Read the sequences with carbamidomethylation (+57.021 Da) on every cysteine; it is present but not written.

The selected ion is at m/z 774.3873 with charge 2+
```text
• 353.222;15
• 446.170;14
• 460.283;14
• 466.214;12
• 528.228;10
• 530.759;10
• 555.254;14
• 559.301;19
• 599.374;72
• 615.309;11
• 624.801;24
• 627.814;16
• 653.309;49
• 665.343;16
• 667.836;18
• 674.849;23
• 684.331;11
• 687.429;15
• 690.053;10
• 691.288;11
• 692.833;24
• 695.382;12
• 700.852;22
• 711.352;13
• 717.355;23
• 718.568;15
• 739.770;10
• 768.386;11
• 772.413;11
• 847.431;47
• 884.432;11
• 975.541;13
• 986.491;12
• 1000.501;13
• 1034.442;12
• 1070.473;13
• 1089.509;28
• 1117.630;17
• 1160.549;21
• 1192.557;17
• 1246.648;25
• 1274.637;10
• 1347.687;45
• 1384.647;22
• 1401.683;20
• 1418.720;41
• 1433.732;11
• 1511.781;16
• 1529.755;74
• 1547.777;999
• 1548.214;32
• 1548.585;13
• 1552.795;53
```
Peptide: EATEAAKCNLLAEK
Confidence: 99%
Runners-up: none
Modifications: only the fixed ones
Theoretical neutral mass: 1546.7661 Da
Precursor error: -3.9 ppm
Bond coverage: 8 of 13
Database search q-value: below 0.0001
Neutral mass: 1546.760 Da
Fragment assignments:
y4	460.283
y7	847.431
y8	975.541
y10 2+	559.301
y11	1246.648
y12	1347.687
y13	1418.720
b13	1401.683
y11-NH3 2+	615.309
y12-H2O 2+	665.343
y13-H2O 2+	700.852
b7-NH3	684.331
b10-H2O	1070.473
b12-H2O 2+	627.814
b13-NH3	1384.647
b13-NH3 2+	692.833
p	1547.777

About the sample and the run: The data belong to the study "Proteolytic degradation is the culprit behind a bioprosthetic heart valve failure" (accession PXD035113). Sampled organism(s): Homo sapiens. The sample was digested using trypsin. What were the spectra measured on? maXis.